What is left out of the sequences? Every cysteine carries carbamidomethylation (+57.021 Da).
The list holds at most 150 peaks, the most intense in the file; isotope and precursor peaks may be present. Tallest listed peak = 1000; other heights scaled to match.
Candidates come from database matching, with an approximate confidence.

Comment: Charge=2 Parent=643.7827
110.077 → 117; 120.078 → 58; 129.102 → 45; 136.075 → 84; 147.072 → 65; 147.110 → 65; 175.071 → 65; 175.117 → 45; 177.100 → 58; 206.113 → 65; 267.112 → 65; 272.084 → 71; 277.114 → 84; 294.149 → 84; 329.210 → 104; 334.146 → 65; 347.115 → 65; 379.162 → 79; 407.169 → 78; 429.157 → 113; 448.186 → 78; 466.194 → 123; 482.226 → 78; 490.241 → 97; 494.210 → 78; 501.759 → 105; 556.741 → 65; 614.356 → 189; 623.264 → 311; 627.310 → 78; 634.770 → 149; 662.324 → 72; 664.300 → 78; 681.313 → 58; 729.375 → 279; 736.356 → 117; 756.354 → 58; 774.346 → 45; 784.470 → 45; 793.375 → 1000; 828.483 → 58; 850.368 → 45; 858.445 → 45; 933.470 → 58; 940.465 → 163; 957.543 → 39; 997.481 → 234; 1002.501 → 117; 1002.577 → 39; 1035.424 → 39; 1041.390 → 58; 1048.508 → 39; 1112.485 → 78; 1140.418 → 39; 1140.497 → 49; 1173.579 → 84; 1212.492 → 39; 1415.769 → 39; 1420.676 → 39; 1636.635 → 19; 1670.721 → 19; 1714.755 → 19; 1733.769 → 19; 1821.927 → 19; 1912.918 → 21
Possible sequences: {"SSDGFGLDDVM[Oxidation]K": 0.99}
Molecular formula: C53H83N13O22S | Calculated mass: 1285.5496 Da | Precursor mass error: +0.9 ppm | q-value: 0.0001 | Measured neutral mass: 1285.551 Da | Residues whose order the peaks leave open: D8-V10
Annotation:
120.078 → immonium F
129.102 → y(1)-H2O
147.110 → y(1)
175.071 → b(2)
272.084 → b(3)-H2O
294.149 → y(2)
347.115 → b(4)
490.241 → y(4)-H2O
556.741 → y(10) 2+
623.264 → y(5)
634.770 → precursor-H2O 2+
664.300 → b(7)
729.375 → y(7)-CH4SO
736.356 → y(6)
793.375 → y(7)
933.470 → y(9)-CH4SO
997.481 → y(9)
1112.485 → y(10)

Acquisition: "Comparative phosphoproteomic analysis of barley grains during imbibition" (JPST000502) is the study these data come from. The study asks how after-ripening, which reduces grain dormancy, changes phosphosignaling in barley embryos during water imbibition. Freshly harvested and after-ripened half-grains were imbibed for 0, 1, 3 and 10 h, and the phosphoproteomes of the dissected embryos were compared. Experimental condition: organism: Hordeum vulgare; strain: Golden Promise; material: embryo; extract: phosphopeptide enrichment (HAMMOC, titania). Enzyme used for proteolysis: trypsin. Run on TripleTOF 5600.